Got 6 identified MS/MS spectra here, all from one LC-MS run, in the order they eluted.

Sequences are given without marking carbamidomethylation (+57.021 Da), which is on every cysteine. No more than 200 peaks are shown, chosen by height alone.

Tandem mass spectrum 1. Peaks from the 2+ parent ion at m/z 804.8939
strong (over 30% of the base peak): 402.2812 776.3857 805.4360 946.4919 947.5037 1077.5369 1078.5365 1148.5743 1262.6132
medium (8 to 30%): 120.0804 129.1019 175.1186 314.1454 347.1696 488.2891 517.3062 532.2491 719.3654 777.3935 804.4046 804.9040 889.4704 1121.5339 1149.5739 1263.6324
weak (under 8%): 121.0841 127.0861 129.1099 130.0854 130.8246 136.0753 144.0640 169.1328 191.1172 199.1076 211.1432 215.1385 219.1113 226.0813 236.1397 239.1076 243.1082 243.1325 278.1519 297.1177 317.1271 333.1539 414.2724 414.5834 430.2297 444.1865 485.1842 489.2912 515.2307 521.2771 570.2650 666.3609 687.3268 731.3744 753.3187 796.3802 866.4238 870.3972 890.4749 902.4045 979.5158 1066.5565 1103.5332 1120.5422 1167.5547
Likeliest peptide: FAQNAMGIGSDDKVR
Assignment confidence: 0.99
Ion assignments:
120.0804,immonium F
121.0841,immonium F 13C
175.1186,y1
191.1172,a2
219.1113,b2
243.1082,internal-QN
314.1454,internal-AQN
317.1271,internal-NAM
347.1696,b3
402.2812,y3
444.1865,b4-NH3
517.3062,y4
532.2491,b5
687.3268,y13-NH3 2+
719.3654,y6
776.3857,y7
777.3935,y7 13C
796.3802,precursor-NH3 2+
889.4704,y8
890.4749,y8 13C
946.4919,y9
947.5037,y9 13C
1077.5369,y10
1078.5365,y10 13C
1148.5743,y11
1149.5739,y11 13C
1262.6132,y12

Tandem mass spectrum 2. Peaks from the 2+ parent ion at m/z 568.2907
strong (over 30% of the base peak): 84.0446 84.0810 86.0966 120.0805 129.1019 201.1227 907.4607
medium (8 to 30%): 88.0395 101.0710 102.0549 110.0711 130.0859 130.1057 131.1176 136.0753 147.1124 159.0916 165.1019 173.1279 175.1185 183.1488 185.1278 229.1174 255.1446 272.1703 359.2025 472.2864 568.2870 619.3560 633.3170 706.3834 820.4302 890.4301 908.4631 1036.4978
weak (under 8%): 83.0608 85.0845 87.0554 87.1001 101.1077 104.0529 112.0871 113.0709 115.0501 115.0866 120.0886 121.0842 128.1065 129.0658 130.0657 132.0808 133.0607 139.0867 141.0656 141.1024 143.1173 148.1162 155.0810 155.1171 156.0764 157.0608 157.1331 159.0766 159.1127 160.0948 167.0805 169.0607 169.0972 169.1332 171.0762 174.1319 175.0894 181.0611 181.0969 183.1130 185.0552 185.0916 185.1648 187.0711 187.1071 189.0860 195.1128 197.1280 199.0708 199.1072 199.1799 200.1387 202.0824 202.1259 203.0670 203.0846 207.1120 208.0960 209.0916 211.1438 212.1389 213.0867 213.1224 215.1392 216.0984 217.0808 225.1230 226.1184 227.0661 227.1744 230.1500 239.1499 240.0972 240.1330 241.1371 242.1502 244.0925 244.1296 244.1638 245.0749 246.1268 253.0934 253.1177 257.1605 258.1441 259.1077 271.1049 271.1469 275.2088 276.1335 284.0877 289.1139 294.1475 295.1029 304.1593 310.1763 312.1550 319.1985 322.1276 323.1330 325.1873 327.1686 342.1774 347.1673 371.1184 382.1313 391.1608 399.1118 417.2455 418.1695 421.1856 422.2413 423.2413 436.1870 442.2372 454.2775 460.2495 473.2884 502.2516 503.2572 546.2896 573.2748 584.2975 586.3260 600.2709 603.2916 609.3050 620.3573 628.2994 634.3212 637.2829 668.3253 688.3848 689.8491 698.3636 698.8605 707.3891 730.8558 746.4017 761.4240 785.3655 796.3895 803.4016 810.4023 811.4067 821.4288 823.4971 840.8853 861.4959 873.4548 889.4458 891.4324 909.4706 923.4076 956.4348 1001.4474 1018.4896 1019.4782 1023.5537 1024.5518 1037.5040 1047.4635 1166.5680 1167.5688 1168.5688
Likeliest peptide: VESNSFLSPR
Assignment confidence: 0.99
Ion assignments:
84.0446,immonium E-H2O
86.0966,immonium L/I
87.0554,immonium N
87.1001,immonium L/I 13C
102.0549,immonium E
112.0871,immonium R-NH3
120.0805,immonium F
121.0842,immonium F 13C
175.1185,y1
201.1227,a2
202.1259,a2 13C
229.1174,b2
255.1446,y2-NH3
271.1049,internal-SNS-H2O
272.1703,y2
289.1139,internal-SNS
310.1763,y5 2+
342.1774,y3-NH3
359.2025,y3
454.2775,y4-H2O
472.2864,y4
473.2884,y4 13C
568.2870,precursor 2+
619.3560,y5
620.3573,y5 13C
706.3834,y6
707.3891,y6 13C
803.4016,y7-NH3
820.4302,y7
821.4288,y7 13C
889.4458,y8-H2O
890.4301,y8-NH3
891.4324,y8-NH3 13C
907.4607,y8
908.4631,y8 13C
909.4706,y8 13C2
1018.4896,y9-H2O
1019.4782,y9-NH3
1036.4978,y9
1037.5040,y9 13C

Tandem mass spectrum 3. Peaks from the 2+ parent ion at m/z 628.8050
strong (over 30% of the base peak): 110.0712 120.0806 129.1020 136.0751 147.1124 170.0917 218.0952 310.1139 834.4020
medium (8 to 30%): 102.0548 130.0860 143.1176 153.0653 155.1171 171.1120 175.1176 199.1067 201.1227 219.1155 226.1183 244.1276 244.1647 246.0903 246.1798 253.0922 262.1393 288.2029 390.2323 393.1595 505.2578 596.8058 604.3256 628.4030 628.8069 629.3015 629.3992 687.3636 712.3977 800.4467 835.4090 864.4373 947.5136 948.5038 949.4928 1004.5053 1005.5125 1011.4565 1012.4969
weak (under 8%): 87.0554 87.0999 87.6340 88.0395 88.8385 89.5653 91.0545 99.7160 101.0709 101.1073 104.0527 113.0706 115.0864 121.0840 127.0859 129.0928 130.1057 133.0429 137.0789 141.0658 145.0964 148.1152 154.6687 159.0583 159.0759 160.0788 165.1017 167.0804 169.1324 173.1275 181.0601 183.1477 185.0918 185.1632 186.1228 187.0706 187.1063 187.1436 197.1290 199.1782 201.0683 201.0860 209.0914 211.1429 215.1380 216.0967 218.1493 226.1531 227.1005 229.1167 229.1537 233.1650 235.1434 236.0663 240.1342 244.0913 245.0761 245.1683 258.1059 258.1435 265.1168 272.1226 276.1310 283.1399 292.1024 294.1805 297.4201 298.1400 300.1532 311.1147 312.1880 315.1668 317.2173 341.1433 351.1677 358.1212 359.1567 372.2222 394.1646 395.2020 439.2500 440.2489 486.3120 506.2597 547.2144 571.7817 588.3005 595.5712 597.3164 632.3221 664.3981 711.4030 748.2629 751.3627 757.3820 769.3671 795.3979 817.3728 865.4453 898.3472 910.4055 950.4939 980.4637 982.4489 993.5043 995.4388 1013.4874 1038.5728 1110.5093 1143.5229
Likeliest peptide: NMFLM(+15.99)VDKDK
Assignment confidence: 0.99
Ion assignments:
87.0554,a1
88.0395,immonium D
101.1073,immonium K
104.0527,immonium M
120.0806,immonium F
121.0840,immonium F 13C
129.1020,y1-H2O
130.0860,y1-NH3
130.1057,y1-H2O 13C
147.1124,y1
148.1152,y1 13C
218.0952,a2
244.1276,y2-H2O
246.0903,b2
262.1393,y2
359.1567,internal-DKD
372.2222,y3-H2O
390.2323,y3
393.1595,b3
394.1646,b3 13C
505.2578,y4
506.2597,y4 13C
571.7817,y9 2+
596.8058,precursor-CH4SO 2+
604.3256,y5
628.8069,precursor 2+
687.3636,y6-CH4SO
751.3627,y6
800.4467,y7-CH4SO
864.4373,y7
865.4453,y7 13C
947.5136,y8-CH4SO
993.5043,y8-H2O
1110.5093,b9

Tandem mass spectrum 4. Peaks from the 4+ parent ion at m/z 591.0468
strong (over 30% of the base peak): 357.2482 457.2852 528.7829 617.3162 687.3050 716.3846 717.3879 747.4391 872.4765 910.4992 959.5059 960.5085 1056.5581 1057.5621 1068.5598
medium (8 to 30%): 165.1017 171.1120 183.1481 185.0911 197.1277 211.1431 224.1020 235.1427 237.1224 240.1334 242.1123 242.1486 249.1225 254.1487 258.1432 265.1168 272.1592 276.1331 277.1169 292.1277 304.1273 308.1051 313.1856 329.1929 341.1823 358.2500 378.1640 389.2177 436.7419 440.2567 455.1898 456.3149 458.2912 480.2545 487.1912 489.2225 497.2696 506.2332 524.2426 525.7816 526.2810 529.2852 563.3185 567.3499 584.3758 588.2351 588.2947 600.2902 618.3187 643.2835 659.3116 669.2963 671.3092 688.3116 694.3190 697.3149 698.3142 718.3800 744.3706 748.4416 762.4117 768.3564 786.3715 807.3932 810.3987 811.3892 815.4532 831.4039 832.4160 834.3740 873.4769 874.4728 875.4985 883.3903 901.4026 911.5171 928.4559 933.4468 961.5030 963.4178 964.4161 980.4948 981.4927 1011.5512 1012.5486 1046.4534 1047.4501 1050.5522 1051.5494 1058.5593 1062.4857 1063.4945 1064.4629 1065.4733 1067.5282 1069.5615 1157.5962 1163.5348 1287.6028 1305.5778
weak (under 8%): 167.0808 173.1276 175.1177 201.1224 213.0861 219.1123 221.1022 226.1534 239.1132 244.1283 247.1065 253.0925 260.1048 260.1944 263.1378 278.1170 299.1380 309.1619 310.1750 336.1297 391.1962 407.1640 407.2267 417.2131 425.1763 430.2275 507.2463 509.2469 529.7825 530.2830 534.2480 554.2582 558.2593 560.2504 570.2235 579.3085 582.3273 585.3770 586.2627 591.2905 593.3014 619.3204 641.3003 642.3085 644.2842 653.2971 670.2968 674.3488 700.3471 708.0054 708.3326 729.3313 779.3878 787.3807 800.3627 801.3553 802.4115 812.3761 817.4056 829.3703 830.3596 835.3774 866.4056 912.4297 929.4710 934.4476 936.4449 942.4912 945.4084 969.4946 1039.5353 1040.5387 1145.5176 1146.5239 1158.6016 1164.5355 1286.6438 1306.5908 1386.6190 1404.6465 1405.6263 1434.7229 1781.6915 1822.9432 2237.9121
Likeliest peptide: AAVYADHTVFETPSGVVCPGRK
Assignment confidence: 0.90
Ion assignments:
224.1020,internal-PSG-H2O
242.1123,internal-PSG
242.1486,b3
244.1283,internal-SGV
309.1619,y5 2+
341.1823,internal-PSGV
378.1640,internal-FET
425.1763,internal-ADHT
436.7419,y8 2+
440.2567,y4-NH3
457.2852,y4
458.2912,y4 13C
480.2545,y9 2+
487.1912,internal-YADH
528.7829,y10 2+
529.2852,y10 2+ 13C
529.7825,y10 2+ 13C2
530.2830,y10 2+ 13C3
579.3085,y11 2+
600.2902,y5-NH3
617.3162,y5
618.3187,y5 13C
619.3204,y5 13C2
716.3846,y6
717.3879,y6 13C
815.4532,y7
872.4765,y8
873.4769,y8 13C
874.4728,y8 13C2
928.4559,b9
959.5059,y9
960.5085,y9 13C
1039.5353,y10-NH3
1040.5387,y10-NH3 13C
1056.5581,y10
1057.5621,y10 13C
1058.5593,y10 13C2
1157.5962,y11
1158.6016,y11 13C
1286.6438,y12
1287.6028,b12-H2O
Probable second peptide in the scan: LGTYYQVPIK, 2+, precursor 591.33. Ions: b2 171.1120, y2 260.1944, b3 272.1592, y3 357.2482, y4 456.3149, y5 584.3758, y6 747.4391, y7 910.4992, y8 1011.5512

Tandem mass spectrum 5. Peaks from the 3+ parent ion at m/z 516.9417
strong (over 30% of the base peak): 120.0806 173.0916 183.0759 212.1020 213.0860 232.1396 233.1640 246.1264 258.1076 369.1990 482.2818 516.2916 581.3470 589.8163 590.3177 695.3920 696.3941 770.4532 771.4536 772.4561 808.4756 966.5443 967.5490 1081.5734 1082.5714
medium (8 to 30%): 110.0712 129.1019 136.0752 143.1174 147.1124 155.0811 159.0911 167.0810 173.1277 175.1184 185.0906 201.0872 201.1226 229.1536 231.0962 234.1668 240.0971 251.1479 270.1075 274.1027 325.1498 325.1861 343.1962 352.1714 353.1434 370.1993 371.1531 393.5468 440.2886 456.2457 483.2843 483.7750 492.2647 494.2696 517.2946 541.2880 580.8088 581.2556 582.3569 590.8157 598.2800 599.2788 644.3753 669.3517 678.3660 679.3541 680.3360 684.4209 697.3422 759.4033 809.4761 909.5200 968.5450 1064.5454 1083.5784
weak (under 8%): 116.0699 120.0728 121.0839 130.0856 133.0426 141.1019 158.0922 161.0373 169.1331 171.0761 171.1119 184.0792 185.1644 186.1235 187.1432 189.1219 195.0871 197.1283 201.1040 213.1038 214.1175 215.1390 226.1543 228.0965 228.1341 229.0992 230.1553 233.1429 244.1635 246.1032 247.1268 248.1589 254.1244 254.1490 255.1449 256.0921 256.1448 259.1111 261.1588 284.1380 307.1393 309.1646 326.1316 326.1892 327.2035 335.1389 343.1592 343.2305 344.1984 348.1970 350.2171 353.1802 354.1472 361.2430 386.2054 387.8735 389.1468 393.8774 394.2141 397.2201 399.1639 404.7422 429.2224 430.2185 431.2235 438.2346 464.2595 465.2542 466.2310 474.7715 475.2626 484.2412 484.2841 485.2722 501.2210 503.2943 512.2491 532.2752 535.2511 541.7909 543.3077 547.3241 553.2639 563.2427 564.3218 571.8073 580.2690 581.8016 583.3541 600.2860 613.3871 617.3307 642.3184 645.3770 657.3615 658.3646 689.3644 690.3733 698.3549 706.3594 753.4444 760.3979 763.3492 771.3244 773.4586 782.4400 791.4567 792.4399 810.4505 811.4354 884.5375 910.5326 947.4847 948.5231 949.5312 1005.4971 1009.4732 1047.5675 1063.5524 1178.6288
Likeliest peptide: EAGLPDGTLNVIHGR
Assignment confidence: 0.99
Ion assignments:
110.0712,immonium H
143.1174,internal-GL-CO
158.0922,y1-NH3
171.1119,internal-GL
173.0916,a2
175.1184,y1
183.0759,b2-H2O
184.0792,b2-H2O 13C
185.0906,internal-PD-CO
186.1235,internal-NV-CO
187.1432,internal-TL-CO
195.0871,internal-HG
197.1283,internal-TL-H2O
201.0872,b2
213.0860,internal-PD
214.1175,internal-NV
215.1390,internal-TL
228.1341,internal-LN
232.1396,y2
233.1429,y2 13C
240.0971,b3-H2O
251.1479,internal-IH
256.0921,internal-DGT-H2O
258.1076,b3
259.1111,b3 13C
270.1075,internal-PDG
274.1027,internal-DGT
327.2035,internal-LNV
348.1970,y6 2+
350.2171,internal-VIH
352.1714,y3-NH3
353.1802,b4-H2O
369.1990,y3
370.1993,y3 13C
371.1531,internal-PDGT
386.2054,internal-GTLN
404.7422,y7 2+
440.2886,internal-LNVI
464.2595,internal-NVIH
465.2542,y4-NH3
474.7715,y9-H2O 2+
475.2626,y9-NH3 2+
482.2818,y4
483.2843,y4 13C
483.7750,y9 2+
484.2412,internal-PDGTL
484.2841,y4 13C2
541.2880,y10 2+
541.7909,y10 2+ 13C
564.3218,y5-NH3
580.8088,y11-H2O 2+
581.3470,y5
589.8163,y11 2+
590.3177,y11 2+ 13C
590.8157,y11 2+ 13C2
598.2800,internal-PDGTLN
599.2788,internal-PDGTLN 13C
600.2860,internal-PDGTLN 13C2
678.3660,y6-NH3
695.3920,y6
696.3941,y6 13C
791.4567,y7-NH3
808.4756,y7
809.4761,y7 13C
909.5200,y8
966.5443,y9
967.5490,y9 13C
968.5450,y9 13C2
1063.5524,y10-H2O
1064.5454,y10-NH3
1081.5734,y10
1082.5714,y10 13C
1083.5784,y10 13C2
1178.6288,y11

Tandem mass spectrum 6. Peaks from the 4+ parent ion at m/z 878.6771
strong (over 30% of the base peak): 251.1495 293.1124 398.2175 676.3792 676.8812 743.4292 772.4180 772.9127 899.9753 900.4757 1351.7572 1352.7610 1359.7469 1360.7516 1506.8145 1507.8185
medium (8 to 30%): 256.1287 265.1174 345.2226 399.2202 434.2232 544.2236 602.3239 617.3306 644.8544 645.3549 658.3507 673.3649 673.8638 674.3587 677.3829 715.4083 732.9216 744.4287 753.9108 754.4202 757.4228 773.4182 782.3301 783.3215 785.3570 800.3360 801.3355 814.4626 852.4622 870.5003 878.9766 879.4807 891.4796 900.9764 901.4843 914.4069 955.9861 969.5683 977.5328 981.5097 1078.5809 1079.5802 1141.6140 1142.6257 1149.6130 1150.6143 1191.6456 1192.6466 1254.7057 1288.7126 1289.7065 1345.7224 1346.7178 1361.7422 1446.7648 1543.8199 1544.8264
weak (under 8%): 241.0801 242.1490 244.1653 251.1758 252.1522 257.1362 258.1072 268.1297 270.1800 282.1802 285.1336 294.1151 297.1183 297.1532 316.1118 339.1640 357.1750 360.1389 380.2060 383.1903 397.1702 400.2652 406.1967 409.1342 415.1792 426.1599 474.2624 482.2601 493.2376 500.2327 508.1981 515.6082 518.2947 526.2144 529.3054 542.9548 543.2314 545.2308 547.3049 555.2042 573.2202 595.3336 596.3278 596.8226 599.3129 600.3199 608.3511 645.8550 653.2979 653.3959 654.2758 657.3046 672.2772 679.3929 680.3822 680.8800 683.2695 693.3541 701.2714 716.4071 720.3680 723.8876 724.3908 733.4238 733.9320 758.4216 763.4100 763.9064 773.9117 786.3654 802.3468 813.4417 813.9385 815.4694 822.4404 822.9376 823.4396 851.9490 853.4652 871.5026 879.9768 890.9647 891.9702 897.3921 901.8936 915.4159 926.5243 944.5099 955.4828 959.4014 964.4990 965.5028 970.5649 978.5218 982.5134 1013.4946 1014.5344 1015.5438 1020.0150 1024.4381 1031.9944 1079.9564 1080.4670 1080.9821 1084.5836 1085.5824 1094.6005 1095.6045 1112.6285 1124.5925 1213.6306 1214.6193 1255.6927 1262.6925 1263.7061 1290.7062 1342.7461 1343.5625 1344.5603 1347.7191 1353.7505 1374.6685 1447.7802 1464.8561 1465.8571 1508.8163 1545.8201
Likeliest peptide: EQGEEQVPSTEELQEPGTPTGPPLEHIQEIGR
Assignment confidence: 0.99
Ion assignments:
241.0801,b2-NH3
256.1287,internal-PGT
258.1072,b2
297.1183,b3-H2O
316.1118,internal-GEE
339.1640,internal-EQV-H2O
345.2226,y3
357.1750,internal-EQV
360.1389,internal-TEE
415.1792,internal-PSTE
426.1599,b4-H2O
474.2624,y4
482.2601,y8-H2O 2+
500.2327,internal-EELQ
544.2236,internal-PSTEE
545.2308,internal-PSTEE 13C
555.2042,b5-H2O
573.2202,b5
596.3278,y10 2+
600.3199,y17 3+
602.3239,y5
644.8544,y11 2+
645.3549,y11 2+ 13C
645.8550,y11 2+ 13C2
657.3046,internal-PSTEEL
673.3649,y12 2+
673.8638,y12 2+ 13C
683.2695,b6-H2O
701.2714,b6
715.4083,y6
716.4071,y6 13C
723.8876,y13 2+
724.3908,y13 2+ 13C
763.4100,y14-H2O 2+
763.9064,y14-NH3 2+
772.4180,y14 2+
772.9127,y14 2+ 13C
773.4182,y14 2+ 13C2
782.3301,b7-H2O
783.3215,b7-NH3
800.3360,b7
801.3355,b7 13C
822.9376,y15 2+
823.4396,y15 2+ 13C
852.4622,y7
853.4652,y7 13C
890.9647,y17-H2O 2+
897.3921,b8
899.9753,y17 2+
900.4757,y17 2+ 13C
900.9764,y17 2+ 13C2
901.4843,y17 2+ 13C3
955.4828,y18-H2O 2+
955.9861,y18-NH3 2+
964.4990,y18 2+
981.5097,y8
982.5134,y8 13C
1020.0150,y19-NH3 2+
1094.6005,y9
1095.6045,y9 13C
1191.6456,y10
1192.6466,y10 13C
1288.7126,y11
1289.7065,y11 13C
1290.7062,y11 13C2
1343.5625,b12
1344.5603,b12 13C
1345.7224,y12
1346.7178,y12 13C
1347.7191,y12 13C2
1446.7648,y13
1447.7802,y13 13C
1543.8199,y14
1544.8264,y14 13C
1545.8201,y14 13C2

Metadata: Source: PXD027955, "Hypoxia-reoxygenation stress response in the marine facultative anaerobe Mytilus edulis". The sample was sourced from Mytilus edulis. Experimental condition: material: digestive gland mitochondria; extract: phosphoprotein enrichment; treatment: hypoxia-reoxygenation (10 min anoxia, 15 min reoxygenation). Digest: trypsin. Run on Q Exactive.